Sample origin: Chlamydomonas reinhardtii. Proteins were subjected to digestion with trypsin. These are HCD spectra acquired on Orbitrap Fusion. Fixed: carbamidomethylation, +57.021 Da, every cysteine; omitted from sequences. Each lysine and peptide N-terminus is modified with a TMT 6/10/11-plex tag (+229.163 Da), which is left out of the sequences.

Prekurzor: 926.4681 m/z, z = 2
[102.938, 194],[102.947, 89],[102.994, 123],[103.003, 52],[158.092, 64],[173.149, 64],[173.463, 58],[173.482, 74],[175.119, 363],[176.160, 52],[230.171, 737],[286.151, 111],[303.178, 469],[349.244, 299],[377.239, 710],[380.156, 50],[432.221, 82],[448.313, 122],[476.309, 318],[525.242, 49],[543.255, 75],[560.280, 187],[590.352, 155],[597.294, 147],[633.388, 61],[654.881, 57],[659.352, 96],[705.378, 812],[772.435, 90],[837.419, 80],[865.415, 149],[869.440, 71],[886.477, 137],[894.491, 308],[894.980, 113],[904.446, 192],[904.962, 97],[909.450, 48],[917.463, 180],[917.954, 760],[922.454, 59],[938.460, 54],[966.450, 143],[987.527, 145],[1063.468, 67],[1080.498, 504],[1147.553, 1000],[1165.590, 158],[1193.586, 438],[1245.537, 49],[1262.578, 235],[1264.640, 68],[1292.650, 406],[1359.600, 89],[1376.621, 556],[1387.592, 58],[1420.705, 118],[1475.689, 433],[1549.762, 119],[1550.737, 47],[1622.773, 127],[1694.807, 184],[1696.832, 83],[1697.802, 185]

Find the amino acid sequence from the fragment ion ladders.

The 2+ precursor ion, m/z 926.4681, has neutral mass 1850.922 Da.

We read the y series from the C-terminus, starting from water plus a proton (19.018):
y1 175.119: +156.101 = R
y2 303.178: +128.059 = Q
y3 432.221: +129.043 = E
y4 560.280: +128.059 = Q
y5 659.352: +99.072 = V
y6 772.435: +113.083 = L/I
y7 886.477: +114.042 = N
y8 987.527: +101.050 = T
y9 1147.553: +160.026 = C(+57.02)
y10 1262.578: +115.025 = D
y11 1376.621: +114.043 = N
y12 1475.689: +99.068 = V
Step from the last y ion to MH+: 376.24 = F with the terminal +229.16

For the b series, read from the N-terminus and start from a proton (1.007):
b1 377.239: +376.232 = F with the terminal +229.16
b2 476.309: +99.070 = V
b3 590.352: +114.043 = N
b4 705.378: +115.026 = D
b5 865.415: +160.037 = C(+57.02)
b6 966.450: +101.035 = T
b7 1080.498: +114.048 = N
b8 1193.586: +113.088 = L/I
b9 1292.650: +99.064 = V
b10 1420.705: +128.055 = Q
b11 1549.762: +129.057 = E
From the last b ion up to MH+ less water: 284.16 = possibly Q + R (order not shown)

Spectrum assigned to FVNDCTNLVQEQR (calc. 1850.915 Da). The masses do not tell L from I, so that choice is not read from the ladders.

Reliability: confident
Annotated peaks: {"y_1-NH3": 158.092, "y_1": 175.119, "cleaved tag": 230.171, "y_2-NH3": 286.151, "y_2": 303.178, "a_1": 349.244, "b_1": 377.239, "y_3": 432.221, "a_2": 448.313, "b_2": 476.309, "y_4-NH3": 543.255, "y_4": 560.280, "b_3": 590.352, "y_5": 659.352, "b_4": 705.378, "y_6": 772.435, "a_5": 837.419, "b_5": 865.415, "y_7-NH3": 869.440, "y_7": 886.477, "p-H2O(2+)": 917.463, "p-NH3(2+)": 917.954, "a_6": 938.460, "b_6": 966.450, "y_8": 987.527, "b_7-NH3": 1063.468, "b_7": 1080.498, "y_9": 1147.553, "a_8": 1165.590, "b_8": 1193.586, "y_10-NH3": 1245.537, "y_10": 1262.578, "b_9": 1292.650, "y_11-NH3": 1359.600, "y_11": 1376.621, "b_10": 1420.705, "y_12": 1475.689, "b_11": 1549.762}